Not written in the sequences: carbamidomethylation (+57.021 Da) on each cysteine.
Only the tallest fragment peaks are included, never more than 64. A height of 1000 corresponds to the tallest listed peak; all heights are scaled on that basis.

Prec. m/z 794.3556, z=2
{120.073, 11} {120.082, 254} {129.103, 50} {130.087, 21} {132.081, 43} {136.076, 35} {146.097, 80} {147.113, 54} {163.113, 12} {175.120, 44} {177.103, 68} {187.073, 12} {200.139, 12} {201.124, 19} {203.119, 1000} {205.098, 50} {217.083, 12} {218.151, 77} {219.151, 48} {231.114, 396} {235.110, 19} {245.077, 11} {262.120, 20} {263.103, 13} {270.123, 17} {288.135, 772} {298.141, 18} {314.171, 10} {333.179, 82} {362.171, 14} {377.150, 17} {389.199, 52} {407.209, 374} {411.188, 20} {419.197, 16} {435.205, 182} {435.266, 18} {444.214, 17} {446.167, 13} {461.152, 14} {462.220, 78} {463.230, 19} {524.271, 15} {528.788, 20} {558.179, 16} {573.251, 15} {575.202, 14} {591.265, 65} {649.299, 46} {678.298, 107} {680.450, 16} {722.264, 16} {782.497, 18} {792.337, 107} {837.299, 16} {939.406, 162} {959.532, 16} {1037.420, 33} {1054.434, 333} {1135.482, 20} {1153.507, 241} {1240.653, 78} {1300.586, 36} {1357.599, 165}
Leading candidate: [Delta:H(2)C(2)]-GFGFVDFNSEEDAK
Reliability: probable
Modified residues: an acetaldehyde adduct on the N-terminus
Calculated monoisotopic mass: 1586.6889 Da
Cleavages seen: 12 of 13
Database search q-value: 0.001
Protein: Nucleolin (NCL, P19338)
Location: 611-624
Organism: Homo sapiens
Measured neutral mass: 1586.697 Da
Matched peaks: imm. F (120.08); y1-H2O (129.10); y1-NH3 (130.09); y1 (147.11); int(FG-CO) (177.10); int(DA) (187.07); y2-H2O (200.14); y2-NH3 (201.12); a2 (203.12); int(FG) (205.10); int(SE) (217.08); y2 (218.15); b2 (231.11); int(DF-CO) (235.11); int(ED) (245.08); int(FN) (262.12); int(DF) (263.10); b3-H2O (270.12); b3 (288.14); y3 (333.18); int(FVD) (362.17); int(DFN) (377.15); a4 (407.21); int(GFVD) (419.20); b4 (435.21); y4-H2O (444.21); int(SEED) (461.15); y4 (462.22); y5-H2O (573.25); y5 (591.27); b6 (649.30); y6 (678.30); y7 (792.34); y8 (939.41); y9-NH3 (1037.42); y9 (1054.43); y10-H2O (1135.48); y10 (1153.51); y11 (1300.59); y12 (1357.60)

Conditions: The sample material stems from Homo sapiens. Conditions of this sample: strain: HEK293T; material: nuclear extract; genotype: overexpression of HA-tagged ALKBH5; treatment: anti-HA affinity purification (bait HA-ALKBH5); medium: DMEM with 10% fetal bovine serum; extract: anti-HA immunoprecipitate, in-gel. Digestion protease: trypsin. Which instrument and fragmentation? Q Exactive and HCD.